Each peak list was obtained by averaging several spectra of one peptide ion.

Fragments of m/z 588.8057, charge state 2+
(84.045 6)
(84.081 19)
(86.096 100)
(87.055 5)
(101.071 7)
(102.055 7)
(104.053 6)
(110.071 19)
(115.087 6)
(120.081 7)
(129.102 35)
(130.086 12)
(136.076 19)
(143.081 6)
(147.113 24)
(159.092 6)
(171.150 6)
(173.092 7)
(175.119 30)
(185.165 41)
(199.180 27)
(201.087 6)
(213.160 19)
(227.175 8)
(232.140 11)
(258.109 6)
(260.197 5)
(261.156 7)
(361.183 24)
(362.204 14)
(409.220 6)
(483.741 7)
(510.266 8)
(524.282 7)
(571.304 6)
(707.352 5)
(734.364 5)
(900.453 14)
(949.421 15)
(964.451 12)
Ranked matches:
- IVAGESM[Oxidation]LGGAR, probable, 90%
Modifications: oxidation on M7
Molecular formula: C48H85N15O17S
Intensity explained: 43%
Species: Escherichia coli
Assigned peaks: 84.045 = immonium E-H2O, 86.096 = immonium L/I, 102.055 = immonium E, 104.053 = immonium M, 175.119 = y1, 185.165 = a2, 213.160 = b2, 258.109 = AGE internal, 707.352 = y7, 900.453 = y10-CH4SO, 964.451 = y10

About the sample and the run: Sampled organism(s): Escherichia coli. Fragmentation technique: HCD.